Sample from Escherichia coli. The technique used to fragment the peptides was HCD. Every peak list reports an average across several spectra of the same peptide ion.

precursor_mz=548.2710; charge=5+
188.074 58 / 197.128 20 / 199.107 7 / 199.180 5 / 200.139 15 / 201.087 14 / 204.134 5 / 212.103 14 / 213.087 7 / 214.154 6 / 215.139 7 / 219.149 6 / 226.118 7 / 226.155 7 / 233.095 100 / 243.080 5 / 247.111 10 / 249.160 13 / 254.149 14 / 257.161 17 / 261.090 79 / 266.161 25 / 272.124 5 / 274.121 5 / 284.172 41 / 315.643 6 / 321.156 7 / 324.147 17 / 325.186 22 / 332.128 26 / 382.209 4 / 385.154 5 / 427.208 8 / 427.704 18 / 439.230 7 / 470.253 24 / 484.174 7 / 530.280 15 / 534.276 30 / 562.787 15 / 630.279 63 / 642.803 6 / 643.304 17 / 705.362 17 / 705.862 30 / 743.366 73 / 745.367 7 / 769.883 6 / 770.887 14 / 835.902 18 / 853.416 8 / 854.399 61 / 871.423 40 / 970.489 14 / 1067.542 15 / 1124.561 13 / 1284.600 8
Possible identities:
#1 MEAAGKPTN(+0.98)KPN(+0.98)LVC(+57.02)GPVQIC(+57.02)WHK, probability 0.90
Formula: C119H189N33O35S3; Share of listed intensity explained: 75%; Residues the ladder does not order: M1-E2, A4-V14, H23-K24
Identified fragments:
188.074 58 <unassigned> / 197.128 20 <internal PV> / 199.107 7 <internal PT> / 199.180 5 <unassigned> / 200.139 15 <unassigned> / 201.087 14 <internal EA> / 204.134 5 <unassigned> / 212.103 14 <unassigned> / 213.087 7 <internal PN(+0.98)> / 214.154 6 <unassigned> / 215.139 7 <unassigned> / 219.149 6 <unassigned> / 226.118 7 <unassigned> / 226.155 7 <internal KP> / 233.095 100 <a2> / 243.080 5 <b2-H2O> / 247.111 10 <unassigned> / 249.160 13 <unassigned> / 254.149 14 <internal GPV> / 257.161 17 <internal AGK> / 261.090 79 <b2> / 266.161 25 <y2-H2O> / 272.124 5 <internal EAA> / 274.121 5 <internal IC(+57.02)> / 284.172 41 <y2> / 315.643 6 <y4++> / 321.156 7 <unassigned> / 324.147 17 <internal WH> / 325.186 22 <internal PVQ> / 332.128 26 <b3> / 382.209 4 <internal GPVQ> / 385.154 5 <b4-H2O> / 427.208 8 <unassigned> / 427.704 18 <y6-NH3++> / 439.230 7 <unassigned> / 470.253 24 <y3> / 484.174 7 <internal C(+57.02)WH> / 530.280 15 <unassigned> / 534.276 30 <y8++> / 562.787 15 <y9++> / 630.279 63 <y4> / 642.803 6 <y10++> / 643.304 17 <unassigned> / 705.362 17 <unassigned> / 705.862 30 <unassigned> / 743.366 73 <y5> / 745.367 7 <unassigned> / 769.883 6 <unassigned> / 770.887 14 <unassigned> / 835.902 18 <b16++> / 853.416 8 <unassigned> / 854.399 61 <y6-NH3> / 871.423 40 <y6> / 970.489 14 <y7> / 1067.542 15 <y8> / 1124.561 13 <y9> / 1284.600 8 <y10>